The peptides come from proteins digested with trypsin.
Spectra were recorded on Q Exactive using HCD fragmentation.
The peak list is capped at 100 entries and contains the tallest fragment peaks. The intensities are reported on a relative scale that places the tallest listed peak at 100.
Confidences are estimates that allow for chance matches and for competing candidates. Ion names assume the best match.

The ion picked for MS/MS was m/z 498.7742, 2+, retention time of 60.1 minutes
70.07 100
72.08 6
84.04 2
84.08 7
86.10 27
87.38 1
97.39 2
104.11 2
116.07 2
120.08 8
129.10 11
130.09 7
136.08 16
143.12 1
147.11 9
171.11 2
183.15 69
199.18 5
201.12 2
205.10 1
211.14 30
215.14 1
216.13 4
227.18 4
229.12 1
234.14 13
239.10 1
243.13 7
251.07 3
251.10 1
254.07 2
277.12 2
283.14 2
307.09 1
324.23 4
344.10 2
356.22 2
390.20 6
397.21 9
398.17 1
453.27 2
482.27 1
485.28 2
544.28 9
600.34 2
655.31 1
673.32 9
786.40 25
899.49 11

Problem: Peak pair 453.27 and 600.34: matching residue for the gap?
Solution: The spacing of 147.07 matches phenylalanine (F), whose residue mass is 147.07.

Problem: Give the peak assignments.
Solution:
70.07  imm P
183.15  a2
211.14  b2
86.10  imm L/I
786.40  y6
136.08  imm Y
234.14  y2
129.10  y1-H2O
899.49  y7
147.11  y1
544.28  y4
673.32  y5
397.21  y3
120.08  imm F
243.13  internal LE
130.09  y1-NH3
84.08  imm K-NH3
390.20  internal LEF
199.18  internal LL-CO
324.23  b3
227.18  internal LL
216.13  y2-H2O
453.27  b4
356.22  internal LLE
277.12  internal EF
600.34  b5
84.04  imm E-H2O
655.31  y5-H2O
215.14  internal LE-CO
398.17  internal FYS
251.10  internal YS

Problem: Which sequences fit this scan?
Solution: PLLEFYSK (99%)

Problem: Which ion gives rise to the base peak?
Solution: At m/z 70.07: imm P, corresponding to the immonium ion of proline.

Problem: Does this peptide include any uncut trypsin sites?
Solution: There are none.